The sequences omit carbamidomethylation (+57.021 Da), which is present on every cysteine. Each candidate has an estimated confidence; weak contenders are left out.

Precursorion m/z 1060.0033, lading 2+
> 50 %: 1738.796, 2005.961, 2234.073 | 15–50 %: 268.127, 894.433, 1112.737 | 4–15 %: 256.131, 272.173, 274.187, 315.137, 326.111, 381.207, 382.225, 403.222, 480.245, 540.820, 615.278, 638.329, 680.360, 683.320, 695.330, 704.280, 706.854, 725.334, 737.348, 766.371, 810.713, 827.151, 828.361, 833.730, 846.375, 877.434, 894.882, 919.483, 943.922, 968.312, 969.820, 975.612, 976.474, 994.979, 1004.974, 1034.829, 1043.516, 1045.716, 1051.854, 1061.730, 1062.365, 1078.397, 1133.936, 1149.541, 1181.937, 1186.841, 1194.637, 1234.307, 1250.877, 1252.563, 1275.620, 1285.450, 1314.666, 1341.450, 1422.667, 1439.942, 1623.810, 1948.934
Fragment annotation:
268.127	b3
274.187	y2
381.207	b4
695.330	y5
766.371	y6
894.433	y7
994.979	y17-NH3 2+
1252.563	y10-NH3
1738.796	y14
1948.934	y16
2005.961	y17
Ranked matches:
1. (+42.01)-AGPLPDEQDFIQAYEEVR (90%)
Modifications: acetylation on the N-terminus | Chemical formula: C94H139N23O33 | Precursor mass error: +0.7 ppm | Backbone bonds with an ion: 8 of 17 | Source protein: Isoform 9 of Plectin (PLEC, Q15149-9) | Residues: 2-19 | Observed mass: 2117.992 Da

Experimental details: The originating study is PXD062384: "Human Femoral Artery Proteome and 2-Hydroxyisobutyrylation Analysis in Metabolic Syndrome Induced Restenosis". The analysed material came from Homo sapiens. Proteolysis was carried out with trypsin. The peptides were measured on timsTOF Pro. Fragment m/z values are singly charged equivalents where a charge could be assigned, and as recorded otherwise.